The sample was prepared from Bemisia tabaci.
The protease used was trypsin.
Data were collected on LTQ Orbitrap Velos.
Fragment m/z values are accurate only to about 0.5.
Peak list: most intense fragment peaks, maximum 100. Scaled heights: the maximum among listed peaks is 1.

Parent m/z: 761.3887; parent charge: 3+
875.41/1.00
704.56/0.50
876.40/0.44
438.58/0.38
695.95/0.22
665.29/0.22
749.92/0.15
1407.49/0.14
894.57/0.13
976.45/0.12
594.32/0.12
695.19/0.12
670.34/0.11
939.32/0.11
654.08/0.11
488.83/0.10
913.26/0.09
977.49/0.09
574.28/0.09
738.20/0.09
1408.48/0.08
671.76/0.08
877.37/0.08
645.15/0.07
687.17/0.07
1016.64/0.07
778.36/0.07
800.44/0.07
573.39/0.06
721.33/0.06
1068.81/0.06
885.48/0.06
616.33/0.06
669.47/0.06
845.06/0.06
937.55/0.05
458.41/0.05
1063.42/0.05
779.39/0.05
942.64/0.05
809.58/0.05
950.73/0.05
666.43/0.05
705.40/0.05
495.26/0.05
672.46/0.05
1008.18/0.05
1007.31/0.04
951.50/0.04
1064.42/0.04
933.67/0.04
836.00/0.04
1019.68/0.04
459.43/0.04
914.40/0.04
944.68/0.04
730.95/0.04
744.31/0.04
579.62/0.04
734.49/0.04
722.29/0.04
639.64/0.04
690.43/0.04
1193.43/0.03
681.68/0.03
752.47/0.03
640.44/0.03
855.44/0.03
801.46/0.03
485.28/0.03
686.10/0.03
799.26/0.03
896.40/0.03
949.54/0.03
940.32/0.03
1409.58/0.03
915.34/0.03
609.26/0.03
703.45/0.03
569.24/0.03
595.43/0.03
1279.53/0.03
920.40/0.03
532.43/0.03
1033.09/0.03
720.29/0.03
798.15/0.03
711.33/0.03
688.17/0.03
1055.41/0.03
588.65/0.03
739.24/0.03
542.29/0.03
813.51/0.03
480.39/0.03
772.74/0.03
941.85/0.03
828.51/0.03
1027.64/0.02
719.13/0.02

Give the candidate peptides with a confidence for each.
* SYMLNEKPETLTPLANAYAR (0.99)

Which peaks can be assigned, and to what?
y8(2+)	438.58
y9(2+)	488.83
b4	495.26
y5	594.32
y5 iso1	595.43
b5	609.26
b11(2+)	654.08
y6	665.29
y6 iso1	666.43
b12-18(2+)	695.19
b12(2+)	704.56
b6-18	720.29
b6	738.20
b6 iso1	739.24
y7	778.36
y8	875.41
y8 iso1	876.40
y16(2+)	894.57
y9	976.45
y9 iso1	977.49
b10	1193.43
b12	1407.49
b12 iso1	1408.48

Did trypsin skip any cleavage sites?
The peptide contains none.

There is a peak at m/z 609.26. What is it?
m/z 609.26 = b5; the first 5 residues (SYMLN), charge 1+.

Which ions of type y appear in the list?
y5, y6, y7, y8, y9 and y16.